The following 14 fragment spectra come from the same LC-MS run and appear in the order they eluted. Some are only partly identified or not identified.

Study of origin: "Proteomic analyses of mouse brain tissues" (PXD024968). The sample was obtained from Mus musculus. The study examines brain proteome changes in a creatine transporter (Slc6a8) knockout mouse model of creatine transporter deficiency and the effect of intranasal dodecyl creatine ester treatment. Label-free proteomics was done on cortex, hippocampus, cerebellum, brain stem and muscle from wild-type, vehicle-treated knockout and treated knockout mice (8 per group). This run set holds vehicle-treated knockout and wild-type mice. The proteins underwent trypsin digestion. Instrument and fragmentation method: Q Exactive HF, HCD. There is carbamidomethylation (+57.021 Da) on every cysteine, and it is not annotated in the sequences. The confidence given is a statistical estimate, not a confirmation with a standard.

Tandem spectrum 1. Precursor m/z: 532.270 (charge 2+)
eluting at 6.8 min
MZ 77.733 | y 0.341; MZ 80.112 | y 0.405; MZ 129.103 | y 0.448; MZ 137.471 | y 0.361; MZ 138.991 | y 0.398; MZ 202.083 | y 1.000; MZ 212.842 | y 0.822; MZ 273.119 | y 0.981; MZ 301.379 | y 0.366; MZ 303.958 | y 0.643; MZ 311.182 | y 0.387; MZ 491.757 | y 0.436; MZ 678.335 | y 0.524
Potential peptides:
#1 SNALNM(+15.99)NKR (very likely)
Peak labels:
b2 202.083
b3 273.119
y5 678.335

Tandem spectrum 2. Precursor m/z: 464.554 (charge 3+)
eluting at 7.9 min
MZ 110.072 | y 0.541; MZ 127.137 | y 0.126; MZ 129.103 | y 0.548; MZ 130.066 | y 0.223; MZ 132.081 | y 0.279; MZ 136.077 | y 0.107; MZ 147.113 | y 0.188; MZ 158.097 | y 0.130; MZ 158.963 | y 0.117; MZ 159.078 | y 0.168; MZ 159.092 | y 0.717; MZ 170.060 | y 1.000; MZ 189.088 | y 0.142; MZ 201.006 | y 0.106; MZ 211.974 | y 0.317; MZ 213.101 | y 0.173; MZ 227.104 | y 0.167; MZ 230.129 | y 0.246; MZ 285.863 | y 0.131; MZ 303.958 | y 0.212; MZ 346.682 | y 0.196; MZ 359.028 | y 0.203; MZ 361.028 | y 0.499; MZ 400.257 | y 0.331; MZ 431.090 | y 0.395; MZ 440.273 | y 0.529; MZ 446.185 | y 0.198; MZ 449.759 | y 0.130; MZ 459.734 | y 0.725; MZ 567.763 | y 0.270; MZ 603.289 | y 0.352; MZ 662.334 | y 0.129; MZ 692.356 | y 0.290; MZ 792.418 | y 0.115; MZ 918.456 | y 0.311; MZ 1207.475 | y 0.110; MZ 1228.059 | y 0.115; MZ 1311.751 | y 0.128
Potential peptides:
#1 WASEPEHDHRK (near certain)
Peak labels:
Imm-H 110.072
y1-H2O 129.103
y1 147.113
internal AS 159.078
Imm-W 159.092
internal EP 227.104
a2 230.129
y5²⁺ 346.682
y3 440.273
y7²⁺ 459.734
y9²⁺ 567.763
y10²⁺ 603.289
y5 692.356
y7 918.456

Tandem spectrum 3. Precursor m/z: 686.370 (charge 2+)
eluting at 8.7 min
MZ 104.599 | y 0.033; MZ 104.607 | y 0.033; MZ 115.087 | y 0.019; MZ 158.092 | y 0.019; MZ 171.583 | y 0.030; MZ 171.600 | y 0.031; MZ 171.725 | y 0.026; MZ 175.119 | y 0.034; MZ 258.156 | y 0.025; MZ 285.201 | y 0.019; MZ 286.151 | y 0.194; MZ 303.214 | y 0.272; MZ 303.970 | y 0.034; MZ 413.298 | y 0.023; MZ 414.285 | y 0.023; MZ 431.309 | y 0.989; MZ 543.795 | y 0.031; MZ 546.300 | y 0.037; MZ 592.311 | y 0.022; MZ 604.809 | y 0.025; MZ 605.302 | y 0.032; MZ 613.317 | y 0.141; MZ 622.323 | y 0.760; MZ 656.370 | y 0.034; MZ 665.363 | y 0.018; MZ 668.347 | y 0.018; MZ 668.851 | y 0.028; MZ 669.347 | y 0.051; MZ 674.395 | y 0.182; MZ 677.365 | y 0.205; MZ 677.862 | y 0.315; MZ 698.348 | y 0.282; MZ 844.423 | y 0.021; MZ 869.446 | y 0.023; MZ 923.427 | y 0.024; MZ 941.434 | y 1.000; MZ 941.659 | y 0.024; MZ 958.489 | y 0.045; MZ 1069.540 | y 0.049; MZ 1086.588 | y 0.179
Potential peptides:
#1 (+42.01)-SRPLSDQDKRK (near certain)
Peak labels:
a2 258.156
y2-H2O 285.201
b2 286.151
y2 303.214
y3-H2O 413.298
y3-NH3 414.285
y3 431.309
y9²⁺ 543.795
b10-NH3²⁺ 604.809
b10²⁺ 613.317
y5 674.395
parent-H2O²⁺ 677.365
parent-NH3²⁺ 677.862
b6 698.348
b8-H2O 923.427
b8 941.434
y9 1086.588

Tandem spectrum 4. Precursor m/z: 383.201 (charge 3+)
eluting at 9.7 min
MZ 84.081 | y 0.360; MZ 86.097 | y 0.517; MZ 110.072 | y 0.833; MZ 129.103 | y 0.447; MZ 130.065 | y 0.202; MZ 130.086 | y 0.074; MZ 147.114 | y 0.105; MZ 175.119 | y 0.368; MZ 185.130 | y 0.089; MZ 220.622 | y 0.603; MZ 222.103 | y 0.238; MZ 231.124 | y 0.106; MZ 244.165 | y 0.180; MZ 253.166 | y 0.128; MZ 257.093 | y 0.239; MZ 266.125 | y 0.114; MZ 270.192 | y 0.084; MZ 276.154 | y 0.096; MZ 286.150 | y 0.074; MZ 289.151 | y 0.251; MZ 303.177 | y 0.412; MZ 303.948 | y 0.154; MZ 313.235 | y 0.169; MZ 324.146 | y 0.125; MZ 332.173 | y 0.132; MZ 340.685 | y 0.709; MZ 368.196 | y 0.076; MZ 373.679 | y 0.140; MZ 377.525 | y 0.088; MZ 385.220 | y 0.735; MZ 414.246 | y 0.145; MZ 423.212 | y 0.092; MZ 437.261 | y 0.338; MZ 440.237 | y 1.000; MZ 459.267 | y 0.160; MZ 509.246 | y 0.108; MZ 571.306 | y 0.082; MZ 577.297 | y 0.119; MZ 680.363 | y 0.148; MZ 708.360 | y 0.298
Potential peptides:
#1 LRDWHHQR (near certain)
Peak labels:
Imm-L/I 86.097
Imm-H 110.072
y1 175.119
y3²⁺ 220.622
b2-NH3 253.166
internal HQ 266.125
b2 270.192
b4²⁺ 286.150
y4²⁺ 289.151
y2 303.177
internal WH 324.146
b3-NH3 368.196
y5-NH3²⁺ 373.679
parent-NH3³⁺ 377.525
b3 385.220
b6²⁺ 423.212
y3 440.237
y7-NH3²⁺ 509.246
y4 577.297
a5 680.363
b5 708.360

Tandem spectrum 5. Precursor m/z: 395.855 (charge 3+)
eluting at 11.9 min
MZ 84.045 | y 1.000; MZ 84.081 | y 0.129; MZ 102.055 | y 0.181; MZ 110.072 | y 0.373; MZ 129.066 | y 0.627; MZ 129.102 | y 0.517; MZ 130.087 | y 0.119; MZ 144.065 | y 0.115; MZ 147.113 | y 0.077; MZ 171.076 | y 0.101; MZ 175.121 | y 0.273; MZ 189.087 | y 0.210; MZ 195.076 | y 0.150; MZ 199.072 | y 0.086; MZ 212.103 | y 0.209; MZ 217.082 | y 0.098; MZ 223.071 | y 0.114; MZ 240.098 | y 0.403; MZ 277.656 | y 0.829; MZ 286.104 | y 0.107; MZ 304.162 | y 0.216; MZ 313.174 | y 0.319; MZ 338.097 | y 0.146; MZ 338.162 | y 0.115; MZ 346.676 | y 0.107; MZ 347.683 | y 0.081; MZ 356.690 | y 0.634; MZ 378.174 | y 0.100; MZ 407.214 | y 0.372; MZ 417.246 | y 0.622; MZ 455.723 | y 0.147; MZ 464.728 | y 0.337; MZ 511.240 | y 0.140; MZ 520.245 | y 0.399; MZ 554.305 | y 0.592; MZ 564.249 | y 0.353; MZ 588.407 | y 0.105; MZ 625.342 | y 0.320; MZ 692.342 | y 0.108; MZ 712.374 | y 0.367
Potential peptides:
#1 EQDTSAHLER (near certain)
Peak labels:
Imm-E-H2O 84.045
a1 102.055
Imm-H 110.072
internal TS-H2O 171.076
y1 175.121
internal TS 189.087
internal DT-H2O 199.072
internal DT 217.082
b2-H2O 240.098
y4²⁺ 277.656
y2 304.162
y5²⁺ 313.174
y6-H2O²⁺ 347.683
y6²⁺ 356.690
y7²⁺ 407.214
y3 417.246
y8-H2O²⁺ 455.723
y8²⁺ 464.728
y9-NH3²⁺ 520.245
y4 554.305
y5 625.342
y6 712.374

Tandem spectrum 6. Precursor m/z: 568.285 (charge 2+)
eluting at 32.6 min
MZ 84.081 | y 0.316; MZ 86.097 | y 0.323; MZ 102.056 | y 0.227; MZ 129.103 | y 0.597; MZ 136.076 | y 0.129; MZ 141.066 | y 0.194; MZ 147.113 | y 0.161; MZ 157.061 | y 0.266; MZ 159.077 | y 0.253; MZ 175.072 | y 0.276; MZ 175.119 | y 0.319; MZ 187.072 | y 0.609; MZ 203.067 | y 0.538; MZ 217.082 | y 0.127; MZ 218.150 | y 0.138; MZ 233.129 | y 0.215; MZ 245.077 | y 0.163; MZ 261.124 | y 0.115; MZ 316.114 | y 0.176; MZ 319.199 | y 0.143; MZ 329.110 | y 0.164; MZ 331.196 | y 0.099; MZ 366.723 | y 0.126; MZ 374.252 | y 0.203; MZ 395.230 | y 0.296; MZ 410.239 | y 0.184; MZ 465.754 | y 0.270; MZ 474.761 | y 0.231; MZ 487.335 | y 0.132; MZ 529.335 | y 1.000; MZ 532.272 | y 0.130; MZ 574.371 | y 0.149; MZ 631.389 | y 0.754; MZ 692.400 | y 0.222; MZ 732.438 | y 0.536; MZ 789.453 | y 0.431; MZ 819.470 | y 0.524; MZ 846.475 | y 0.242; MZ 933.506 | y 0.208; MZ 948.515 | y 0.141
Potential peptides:
#1 SDSGPYPLTAK (near certain)
Peak labels:
Imm-K-NH3 84.081
Imm-L/I 86.097
y1-H2O 129.103
Imm-Y 136.076
y1 147.113
a2 175.072
b2 203.067
y2 218.150
y3 319.199
b4-H2O 329.110
y7²⁺ 395.230
y5 529.335
y6 692.400
y7 789.453
y8 846.475
y9 933.506

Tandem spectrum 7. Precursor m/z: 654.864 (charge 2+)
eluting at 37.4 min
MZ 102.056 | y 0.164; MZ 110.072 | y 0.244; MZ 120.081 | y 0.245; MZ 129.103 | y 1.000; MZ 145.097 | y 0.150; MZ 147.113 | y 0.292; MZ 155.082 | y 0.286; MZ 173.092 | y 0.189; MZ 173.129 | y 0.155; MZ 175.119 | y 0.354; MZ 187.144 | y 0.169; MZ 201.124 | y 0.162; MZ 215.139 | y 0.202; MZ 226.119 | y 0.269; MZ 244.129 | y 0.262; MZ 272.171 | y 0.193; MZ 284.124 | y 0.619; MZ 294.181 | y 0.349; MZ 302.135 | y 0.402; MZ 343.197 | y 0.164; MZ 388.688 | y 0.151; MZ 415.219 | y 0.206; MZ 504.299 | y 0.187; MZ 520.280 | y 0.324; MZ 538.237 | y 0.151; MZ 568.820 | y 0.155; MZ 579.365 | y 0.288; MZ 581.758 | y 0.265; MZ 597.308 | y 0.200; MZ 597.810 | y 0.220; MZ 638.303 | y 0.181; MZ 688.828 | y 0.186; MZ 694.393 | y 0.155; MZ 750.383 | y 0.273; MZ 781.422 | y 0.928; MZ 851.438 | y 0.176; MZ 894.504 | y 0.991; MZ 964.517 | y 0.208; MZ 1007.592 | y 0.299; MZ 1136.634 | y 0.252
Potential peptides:
#1 ATEILSDKIYR (near certain)
Peak labels:
Imm-E 102.056
a2 145.097
b2-H2O 155.082
b2 173.092
internal LS-CO 173.129
y1 175.119
internal LS 201.124
internal DK 244.129
b3-H2O 284.124
b3 302.135
b4 415.219
y8²⁺ 504.299
internal DKIY 520.280
y9²⁺ 568.820
y4 579.365
y5 694.393
y6 781.422
y7 894.504
y8 1007.592
y9 1136.634

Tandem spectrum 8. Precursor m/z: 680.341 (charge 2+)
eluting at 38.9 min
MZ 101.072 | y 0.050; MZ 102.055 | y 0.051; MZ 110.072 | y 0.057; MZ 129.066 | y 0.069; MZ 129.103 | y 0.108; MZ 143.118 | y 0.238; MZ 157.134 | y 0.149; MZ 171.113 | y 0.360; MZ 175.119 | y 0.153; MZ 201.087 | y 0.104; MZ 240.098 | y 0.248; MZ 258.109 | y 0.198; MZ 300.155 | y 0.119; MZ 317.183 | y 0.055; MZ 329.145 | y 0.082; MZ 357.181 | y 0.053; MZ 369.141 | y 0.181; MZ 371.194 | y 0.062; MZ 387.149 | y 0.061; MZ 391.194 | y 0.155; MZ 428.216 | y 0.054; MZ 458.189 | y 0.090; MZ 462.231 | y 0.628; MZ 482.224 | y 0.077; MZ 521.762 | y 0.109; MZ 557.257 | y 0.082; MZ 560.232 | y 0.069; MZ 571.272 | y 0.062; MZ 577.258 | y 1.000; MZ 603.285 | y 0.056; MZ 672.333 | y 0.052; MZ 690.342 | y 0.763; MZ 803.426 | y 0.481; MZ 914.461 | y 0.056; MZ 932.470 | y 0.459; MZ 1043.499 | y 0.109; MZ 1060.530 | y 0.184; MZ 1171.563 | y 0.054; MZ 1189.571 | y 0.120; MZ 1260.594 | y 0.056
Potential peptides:
#1 VAEQELLDASER (near certain)
Peak labels:
Imm-Q 101.072
Imm-E 102.055
a2 143.118
b2 171.113
y1 175.119
internal AE 201.087
internal EQ-H2O 240.098
internal EQ 258.109
b3 300.155
internal AEQ 329.145
internal EQE-H2O 369.141
internal QEL 371.194
internal EQE 387.149
y3 391.194
b4 428.216
internal AEQE 458.189
y4 462.231
y9-H2O²⁺ 521.762
b5 557.257
y5-NH3 560.232
y5 577.258
y6-H2O 672.333
y6 690.342
y7 803.426
y8-H2O 914.461
y8 932.470
y9-NH3 1043.499
y9 1060.530
y10-H2O 1171.563
y10 1189.571

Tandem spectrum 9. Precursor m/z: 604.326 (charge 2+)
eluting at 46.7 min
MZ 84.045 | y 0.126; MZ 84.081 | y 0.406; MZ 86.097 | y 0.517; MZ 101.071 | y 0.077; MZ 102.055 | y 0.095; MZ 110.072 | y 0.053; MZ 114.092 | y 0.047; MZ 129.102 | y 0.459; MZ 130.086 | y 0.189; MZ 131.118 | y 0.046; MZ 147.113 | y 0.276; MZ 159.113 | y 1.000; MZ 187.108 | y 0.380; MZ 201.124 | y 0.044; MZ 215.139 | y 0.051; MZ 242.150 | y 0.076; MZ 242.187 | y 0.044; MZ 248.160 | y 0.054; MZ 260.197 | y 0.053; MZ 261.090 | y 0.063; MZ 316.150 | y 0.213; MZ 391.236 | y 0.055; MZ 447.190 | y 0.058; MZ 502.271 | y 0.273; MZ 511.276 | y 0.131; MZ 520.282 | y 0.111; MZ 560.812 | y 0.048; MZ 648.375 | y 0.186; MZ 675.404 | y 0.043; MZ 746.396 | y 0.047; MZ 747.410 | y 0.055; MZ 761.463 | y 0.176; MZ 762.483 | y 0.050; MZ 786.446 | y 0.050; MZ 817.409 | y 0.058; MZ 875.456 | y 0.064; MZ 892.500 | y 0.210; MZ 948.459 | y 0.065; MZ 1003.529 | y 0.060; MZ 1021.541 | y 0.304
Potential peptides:
#1 SVEMLKEMIK (near certain)
Peak labels:
Imm-E-H2O 84.045
Imm-K-NH3 84.081
Imm-L/I 86.097
Imm-E 102.055
y1-H2O 129.102
y1-NH3 130.086
y1 147.113
a2 159.113
b2 187.108
y2-H2O 242.187
y2 260.197
internal EM 261.090
b3 316.150
y3 391.236
b4 447.190
y4-H2O 502.271
y8²⁺ 511.276
y4 520.282
y9²⁺ 560.812
y5 648.375
y6 761.463
b7 817.409
y7 892.500
b8 948.459
y8-H2O 1003.529
y8 1021.541

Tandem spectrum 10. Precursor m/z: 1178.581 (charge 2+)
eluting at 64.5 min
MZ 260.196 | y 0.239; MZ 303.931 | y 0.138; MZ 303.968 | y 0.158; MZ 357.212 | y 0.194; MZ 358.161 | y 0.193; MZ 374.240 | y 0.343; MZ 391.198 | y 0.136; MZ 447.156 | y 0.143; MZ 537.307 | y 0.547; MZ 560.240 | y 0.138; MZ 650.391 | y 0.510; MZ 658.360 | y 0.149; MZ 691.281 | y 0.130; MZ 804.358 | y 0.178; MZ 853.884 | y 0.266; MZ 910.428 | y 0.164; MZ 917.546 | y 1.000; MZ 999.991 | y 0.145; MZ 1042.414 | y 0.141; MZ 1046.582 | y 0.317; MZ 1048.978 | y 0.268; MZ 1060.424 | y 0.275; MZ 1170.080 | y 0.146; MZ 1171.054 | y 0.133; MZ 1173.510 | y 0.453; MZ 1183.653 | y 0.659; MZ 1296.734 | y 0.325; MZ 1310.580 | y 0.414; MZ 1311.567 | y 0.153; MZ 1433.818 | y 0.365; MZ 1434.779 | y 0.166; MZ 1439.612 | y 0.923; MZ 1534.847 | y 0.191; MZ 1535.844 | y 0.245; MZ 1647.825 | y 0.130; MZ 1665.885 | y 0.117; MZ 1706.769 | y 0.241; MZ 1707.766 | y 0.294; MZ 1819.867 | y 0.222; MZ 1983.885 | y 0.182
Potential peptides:
#1 IEDMAMMTHLHEPAVLYNLK (near certain)
Peak labels:
y2 260.196
y3-NH3 357.212
b3 358.161
y3 374.240
internal LYN 391.198
internal EDMA 447.156
y4 537.307
b5 560.240
y5 650.391
internal PAVLYN 658.360
b6 691.281
b14²⁺ 804.358
b15²⁺ 853.884
b16²⁺ 910.428
y8 917.546
y17²⁺ 999.991
b9-H2O 1042.414
y9 1046.582
b18²⁺ 1048.978
b9 1060.424
parent-NH3²⁺ 1170.080
b10 1173.510
y10 1183.653
y11 1296.734
b11 1310.580
y12 1433.818
b12 1439.612
y13 1534.847
y13+i 1535.844
y14 1665.885
b15 1706.769
b15+i 1707.766
b16 1819.867

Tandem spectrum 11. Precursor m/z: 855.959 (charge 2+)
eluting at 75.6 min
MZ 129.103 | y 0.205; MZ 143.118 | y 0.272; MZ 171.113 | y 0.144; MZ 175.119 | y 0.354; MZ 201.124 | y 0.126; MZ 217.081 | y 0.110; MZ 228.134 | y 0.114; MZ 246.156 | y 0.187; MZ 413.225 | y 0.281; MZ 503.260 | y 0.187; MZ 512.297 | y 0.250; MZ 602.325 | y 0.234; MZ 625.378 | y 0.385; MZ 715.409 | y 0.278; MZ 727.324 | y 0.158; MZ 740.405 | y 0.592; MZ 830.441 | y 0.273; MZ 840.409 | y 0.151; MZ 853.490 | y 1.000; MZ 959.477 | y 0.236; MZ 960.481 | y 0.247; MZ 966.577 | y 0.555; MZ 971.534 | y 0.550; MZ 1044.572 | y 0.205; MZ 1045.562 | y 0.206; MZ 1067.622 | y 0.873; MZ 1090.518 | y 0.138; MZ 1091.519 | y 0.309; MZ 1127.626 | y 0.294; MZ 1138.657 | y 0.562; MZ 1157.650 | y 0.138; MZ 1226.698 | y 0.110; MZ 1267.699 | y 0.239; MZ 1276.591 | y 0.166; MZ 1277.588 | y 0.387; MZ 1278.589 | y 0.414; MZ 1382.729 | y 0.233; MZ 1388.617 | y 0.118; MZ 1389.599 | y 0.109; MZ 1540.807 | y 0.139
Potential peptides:
#1 GIGTDEATIIDIVTHR (near certain)
Peak labels:
a2 143.118
b2 171.113
y1 175.119
internal VT 201.124
internal TD 217.081
b3 228.134
y3 413.225
y4 512.297
y5 625.378
b8-H2O 727.324
y6 740.405
b9-H2O 840.409
y7 853.490
y8 966.577
y9 1067.622
y10 1138.657
y11 1267.699
y12 1382.729
y14 1540.807

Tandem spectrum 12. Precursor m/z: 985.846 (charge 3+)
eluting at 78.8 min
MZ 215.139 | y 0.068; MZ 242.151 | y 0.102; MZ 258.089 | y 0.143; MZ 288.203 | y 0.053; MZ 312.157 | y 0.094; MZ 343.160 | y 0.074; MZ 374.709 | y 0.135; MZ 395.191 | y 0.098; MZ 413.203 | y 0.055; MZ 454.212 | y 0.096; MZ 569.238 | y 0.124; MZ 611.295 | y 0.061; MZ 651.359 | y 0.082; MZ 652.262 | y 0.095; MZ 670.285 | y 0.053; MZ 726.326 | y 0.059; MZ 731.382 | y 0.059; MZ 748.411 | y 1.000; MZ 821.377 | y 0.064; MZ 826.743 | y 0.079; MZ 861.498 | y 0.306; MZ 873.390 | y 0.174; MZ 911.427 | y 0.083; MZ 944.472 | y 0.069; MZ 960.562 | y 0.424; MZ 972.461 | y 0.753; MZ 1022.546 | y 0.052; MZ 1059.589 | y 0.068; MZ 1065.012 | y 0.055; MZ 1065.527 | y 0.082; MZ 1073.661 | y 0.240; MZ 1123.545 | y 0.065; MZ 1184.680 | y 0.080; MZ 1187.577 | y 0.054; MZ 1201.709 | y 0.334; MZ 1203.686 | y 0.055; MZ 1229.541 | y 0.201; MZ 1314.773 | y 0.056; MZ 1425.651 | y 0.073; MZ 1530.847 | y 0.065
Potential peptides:
#1 CLSHLDFVPCPVDTIQIVLPPHLER (near certain)
Peak labels:
internal TI 215.139
internal IQ 242.151
internal PC 258.089
internal PVD 312.157
y6²⁺ 374.709
internal PVDT 413.203
internal VPCP 454.212
internal PCPVD 569.238
b5 611.295
y5 651.359
internal PCPVDT 670.285
b6 726.326
y6-NH3 731.382
y6 748.411
b14²⁺ 821.377
y7 861.498
b7 873.390
a8 944.472
y8 960.562
b8 972.461
y9 1073.661
y10-NH3 1184.680
y10 1201.709
b10 1229.541
y11 1314.773
b12 1425.651
y13 1530.847

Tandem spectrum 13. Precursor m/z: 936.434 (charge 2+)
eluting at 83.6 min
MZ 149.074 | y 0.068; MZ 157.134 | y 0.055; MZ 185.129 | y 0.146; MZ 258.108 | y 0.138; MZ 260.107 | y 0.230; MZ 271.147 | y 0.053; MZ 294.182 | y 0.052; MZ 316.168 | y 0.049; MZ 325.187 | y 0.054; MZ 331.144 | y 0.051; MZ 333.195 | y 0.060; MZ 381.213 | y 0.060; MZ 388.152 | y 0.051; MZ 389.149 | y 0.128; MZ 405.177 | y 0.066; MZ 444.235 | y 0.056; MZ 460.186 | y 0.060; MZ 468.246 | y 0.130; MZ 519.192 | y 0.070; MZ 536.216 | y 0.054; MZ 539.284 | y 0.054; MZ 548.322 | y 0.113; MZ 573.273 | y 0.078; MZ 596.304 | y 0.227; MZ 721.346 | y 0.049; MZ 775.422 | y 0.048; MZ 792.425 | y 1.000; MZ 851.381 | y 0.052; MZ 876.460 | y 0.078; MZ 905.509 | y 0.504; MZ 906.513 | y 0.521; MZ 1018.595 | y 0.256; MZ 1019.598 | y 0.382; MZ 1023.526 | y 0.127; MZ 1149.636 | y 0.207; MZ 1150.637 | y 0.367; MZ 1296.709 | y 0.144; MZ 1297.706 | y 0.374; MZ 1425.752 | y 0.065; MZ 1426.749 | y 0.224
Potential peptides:
#1 (+42.01)-SSDAEM(+15.99)AVFGEAAPYLR (toss-up)
Peak labels:
y4 548.322
y8 876.460
y9 1023.526
Probably co-isolated: LAMQEFMILPVGASSFK (2+), giving b2 185.129, y2 294.182, b3 316.168, y3 381.213, y4 468.246, y5 539.284, b5 573.273, y6 596.304, y8 792.425, b7 851.381, y9 905.509, y10 1018.595, y11 1149.636, y12 1296.709, y13 1425.752

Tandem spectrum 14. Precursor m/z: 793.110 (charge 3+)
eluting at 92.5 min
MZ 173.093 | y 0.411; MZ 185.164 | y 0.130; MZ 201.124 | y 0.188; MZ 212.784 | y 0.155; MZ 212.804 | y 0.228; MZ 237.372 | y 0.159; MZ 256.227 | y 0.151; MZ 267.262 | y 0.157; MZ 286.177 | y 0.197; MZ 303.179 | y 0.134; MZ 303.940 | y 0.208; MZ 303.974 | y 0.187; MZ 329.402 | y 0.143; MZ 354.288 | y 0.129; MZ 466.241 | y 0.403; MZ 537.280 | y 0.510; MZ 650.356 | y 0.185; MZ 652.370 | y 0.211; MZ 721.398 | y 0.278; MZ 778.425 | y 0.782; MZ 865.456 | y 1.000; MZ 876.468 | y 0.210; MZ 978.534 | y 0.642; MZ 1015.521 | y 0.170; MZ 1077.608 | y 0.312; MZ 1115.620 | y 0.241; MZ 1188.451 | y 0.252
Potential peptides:
#1 TALPAAELGLYSLVLSGALAYAGR (very likely)
Peak labels:
b2 173.093
internal SL 201.124
b3 286.177
y3 303.179
y4 466.241
y5 537.280
y6 650.356
y7 721.398
y8 778.425
y9 865.456
y10 978.534
y11 1077.608